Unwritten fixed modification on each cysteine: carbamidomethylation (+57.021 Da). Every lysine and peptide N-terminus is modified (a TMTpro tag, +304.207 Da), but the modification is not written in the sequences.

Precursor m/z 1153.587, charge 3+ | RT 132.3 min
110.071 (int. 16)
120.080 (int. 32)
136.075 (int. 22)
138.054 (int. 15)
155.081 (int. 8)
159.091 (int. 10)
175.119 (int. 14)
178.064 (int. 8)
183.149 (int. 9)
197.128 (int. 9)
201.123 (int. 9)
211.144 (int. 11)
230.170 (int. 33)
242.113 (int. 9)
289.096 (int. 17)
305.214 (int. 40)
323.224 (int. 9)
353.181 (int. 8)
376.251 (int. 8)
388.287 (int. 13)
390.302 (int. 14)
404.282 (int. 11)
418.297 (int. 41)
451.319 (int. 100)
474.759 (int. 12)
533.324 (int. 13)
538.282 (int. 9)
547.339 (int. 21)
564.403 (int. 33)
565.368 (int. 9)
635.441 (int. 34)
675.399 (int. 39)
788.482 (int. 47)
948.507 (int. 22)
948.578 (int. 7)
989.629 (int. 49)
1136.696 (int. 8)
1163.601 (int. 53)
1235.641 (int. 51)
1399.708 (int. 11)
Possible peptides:
1. IEQLCSGAAYCQFMDMLFPGSIALK	very likely, 90%
Modified residues: only the fixed ones
Elemental formula: C142[13C]14H246N32[15N]4O43S4
Bond coverage: 11 of 24
Protein: Microtubule-associated protein RP/EB family member 1 (Mapre1, Q61166)
Position in protein: 35-59
Protein's organism: Mus musculus
Measured neutral mass: 3457.739 Da
What each peak is:
- y1, 451.319
- y2, 564.403
- y3, 635.441
- y7, 989.629
- y8, 1136.696
- b1, 418.297
- b2, 547.339
- b3, 675.399
- b4, 788.482
- b5, 948.507
- b8, 1163.601
- a1, 390.302
- PG internal, 155.081
- SI internal, 201.123
- PGS internal, 242.113
- CQ internal, 289.096
- immonium F, 120.080
- immonium Y, 136.075
- whole tag, 305.214

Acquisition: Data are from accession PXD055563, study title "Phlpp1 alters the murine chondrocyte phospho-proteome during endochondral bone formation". Sample from Mus musculus. Experimental condition: material: chondrocytes; extract: total protein (unenriched); fraction: 09. For digestion, trypsin was used. Instrument used: Orbitrap Fusion Lumos.